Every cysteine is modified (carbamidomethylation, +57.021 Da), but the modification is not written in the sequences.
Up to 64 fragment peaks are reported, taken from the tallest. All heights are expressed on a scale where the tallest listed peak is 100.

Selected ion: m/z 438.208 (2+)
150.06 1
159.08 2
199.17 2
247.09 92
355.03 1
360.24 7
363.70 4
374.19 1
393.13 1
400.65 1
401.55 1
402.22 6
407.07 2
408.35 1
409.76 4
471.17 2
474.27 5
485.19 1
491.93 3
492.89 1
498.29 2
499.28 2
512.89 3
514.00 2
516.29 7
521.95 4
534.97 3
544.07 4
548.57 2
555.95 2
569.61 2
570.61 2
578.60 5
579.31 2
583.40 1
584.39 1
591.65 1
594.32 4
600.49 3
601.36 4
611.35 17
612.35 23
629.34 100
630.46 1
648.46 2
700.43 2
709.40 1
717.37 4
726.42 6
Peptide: SAGWNIPM (99%)
Mods: none
Formula: C39H58N10O11S
Bonds covered: 5 of 7
Source protein: Serotransferrin (TF, Q29443)
Taxon: Bos taurus
Residues whose order the peaks leave open: S1-A2, G3-W4
Assignments: 629.34 b6+; 247.09 y2+; 612.35 b6-NH3+; 611.35 b6-H2O+; 360.24 y3+; 516.29 b5+; 726.42 b7+; 402.22 b4+; 474.27 y4+; 601.36 a6+; 717.37 y6+; 499.28 b5-NH3+; 498.29 b5-H2O+; 630.46 b6+ iso1

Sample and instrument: The digestion used trypsin. Acquired on LTQ Orbitrap Velos with CID. Fragment tolerance: 0.5 m/z.